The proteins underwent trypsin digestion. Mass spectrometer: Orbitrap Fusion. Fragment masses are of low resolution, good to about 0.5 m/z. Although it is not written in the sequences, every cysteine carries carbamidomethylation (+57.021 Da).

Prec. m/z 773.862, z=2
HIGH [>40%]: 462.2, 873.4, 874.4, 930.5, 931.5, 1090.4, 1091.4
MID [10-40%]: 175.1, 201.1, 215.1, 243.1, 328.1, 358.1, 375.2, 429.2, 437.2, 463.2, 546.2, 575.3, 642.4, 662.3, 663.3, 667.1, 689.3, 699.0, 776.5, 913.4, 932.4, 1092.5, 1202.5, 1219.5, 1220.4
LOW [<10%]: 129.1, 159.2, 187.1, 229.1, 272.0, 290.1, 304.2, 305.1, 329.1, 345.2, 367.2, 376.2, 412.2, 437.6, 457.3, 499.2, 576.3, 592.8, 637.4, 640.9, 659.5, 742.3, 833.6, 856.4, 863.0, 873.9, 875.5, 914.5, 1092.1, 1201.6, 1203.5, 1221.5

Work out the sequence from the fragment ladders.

Given a precursor m/z of 773.862 and a charge of 2+, the neutral mass equals 1545.709 Da.

Stepping through the y ions from the C-terminus, beginning from water plus a proton (19.018):
y1 175.1: +156.1 = R
y2 304.2: +129.1 = E
y3 375.2: +71.0 = A
y4 462.2: +87.0 = S
y5 575.3: +113.1 = L/I
y6 662.3: +87.0 = S
y7 776.5: +114.2 = N
y8 873.4: +96.9 = P
y9 930.5: +57.1 = G
y10 1090.4: +159.9 = C(+57.02)
y11 1219.5: +129.1 = E
From the end of the y ladder to the whole peptide (MH+): 327.2 = residues not identified by this step

b series, N-terminal end first, starting from the mass of a proton (1.007):
b2 215.1: +214.1 = a mass that would fit D + V, or L/I + T
b3 328.1: +113.0 = L/I
b4 457.3: +129.2 = E

Result: {214.1}LECGPNSLSAER, incomplete where a mass is shown. L stands for leucine or isoleucine, which have the same mass.

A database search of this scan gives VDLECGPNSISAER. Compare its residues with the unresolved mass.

Gap 214.1 -> VD (214.095)
The whole peptide comes to 1545.709 Da, against 1545.709 measured.

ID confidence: secure, 99%
Fragment matches:
y1	175.1
a2	187.1
b2	215.1
y2	304.2
b3	328.1
y3-17	358.1
y3	375.2
y3 isotope	376.2
a4	429.2
y8(2+)	437.2
b4	457.3
y4	462.2
y4 isotope	463.2
y5	575.3
y5 isotope	576.3
y6	662.3
y6 isotope	663.3
y7	776.5
y8-17	856.4
y8	873.4
y9-17	913.4
y9-17 isotope	914.5
y9	930.5
y10	1090.4
y10 isotope	1091.4
y11-17	1202.5
y11-17 isotope	1203.5
y11	1219.5
y11 isotope	1220.4